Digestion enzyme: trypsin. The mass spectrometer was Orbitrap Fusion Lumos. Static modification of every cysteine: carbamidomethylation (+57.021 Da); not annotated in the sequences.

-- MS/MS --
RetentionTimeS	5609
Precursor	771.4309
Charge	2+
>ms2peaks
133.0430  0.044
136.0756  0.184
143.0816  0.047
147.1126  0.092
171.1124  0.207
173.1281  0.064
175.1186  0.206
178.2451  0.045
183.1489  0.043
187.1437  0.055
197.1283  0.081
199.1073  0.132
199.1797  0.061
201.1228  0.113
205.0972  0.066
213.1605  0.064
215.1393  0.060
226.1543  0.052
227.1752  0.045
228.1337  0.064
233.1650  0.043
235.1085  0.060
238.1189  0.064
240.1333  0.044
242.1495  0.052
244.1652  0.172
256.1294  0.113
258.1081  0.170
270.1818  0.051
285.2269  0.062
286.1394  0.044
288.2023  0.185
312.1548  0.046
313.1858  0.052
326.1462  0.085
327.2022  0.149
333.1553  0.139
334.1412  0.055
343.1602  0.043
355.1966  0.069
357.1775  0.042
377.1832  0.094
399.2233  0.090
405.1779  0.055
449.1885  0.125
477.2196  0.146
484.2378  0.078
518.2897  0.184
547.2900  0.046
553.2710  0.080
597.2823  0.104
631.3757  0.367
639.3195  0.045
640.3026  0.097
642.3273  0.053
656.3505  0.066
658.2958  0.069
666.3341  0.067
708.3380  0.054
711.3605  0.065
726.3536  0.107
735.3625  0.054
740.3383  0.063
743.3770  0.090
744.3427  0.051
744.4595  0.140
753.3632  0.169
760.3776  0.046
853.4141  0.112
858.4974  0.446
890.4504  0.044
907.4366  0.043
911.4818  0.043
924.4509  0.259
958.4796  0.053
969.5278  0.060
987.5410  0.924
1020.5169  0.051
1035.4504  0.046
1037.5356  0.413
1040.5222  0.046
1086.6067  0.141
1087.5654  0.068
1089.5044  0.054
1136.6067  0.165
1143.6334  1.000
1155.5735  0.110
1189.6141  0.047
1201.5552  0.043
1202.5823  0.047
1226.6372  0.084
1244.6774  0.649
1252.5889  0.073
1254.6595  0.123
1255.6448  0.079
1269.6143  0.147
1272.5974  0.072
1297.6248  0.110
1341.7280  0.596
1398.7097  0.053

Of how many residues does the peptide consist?
The peptide has 14 residues.

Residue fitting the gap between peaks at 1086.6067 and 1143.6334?
Taking the difference yields 57.0267, in agreement with glycine (G), residue mass 57.0215.

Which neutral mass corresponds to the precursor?
The m/z less the proton mass (1.00728), all multiplied by 2, is 1540.847 Da.

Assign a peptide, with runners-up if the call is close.
LSPTGVENIITEIR
Chance of being right: 99%

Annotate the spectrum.
171.1124 = int. PT-CO, 173.1281 = a_2, 175.1186 = y_1, 187.1437 = int. IT-CO, 197.1283 = int. IT-H2O, 199.1073 = int. PT, 199.1797 = int. II-CO, 201.1228 = b_2, 215.1393 = int. IT, 227.1752 = int. II, 228.1337 = int. NI, 238.1189 = int. PTG-H2O, 256.1294 = int. PTG, 270.1818 = a_3, 286.1394 = int. SPT, 288.2023 = y_2, 343.1602 = int. VEN, 355.1966 = int. PTGV, 357.1775 = int. ENI, 399.2233 = b_4, 484.2378 = int. PTGVE, 518.2897 = y_4, 631.3757 = y_5, 744.4595 = y_6, 858.4974 = y_7, 911.4818 = b_9, 969.5278 = y_8-H2O, 987.5410 = y_8, 1086.6067 = y_9, 1143.6334 = y_10, 1244.6774 = y_11, 1254.6595 = b_12, 1341.7280 = y_12

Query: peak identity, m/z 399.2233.
m/z 399.2233 corresponds to b_4, i.e. the first 4 residues (LSPT), charge 1+.

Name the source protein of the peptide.
Serine/threonine-protein kinase ULK3 (g.13142, A0A1B6G9K0, Cuerna arida), residues 61 to 74.

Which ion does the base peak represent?
The ion y_10 accounts for m/z 1143.6334: the last 10 residues (GVENIITEIR), charge 1+.

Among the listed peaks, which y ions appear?
y1, y2, y4, y5, y6, y7, y8, y9, y10, y11 and y12.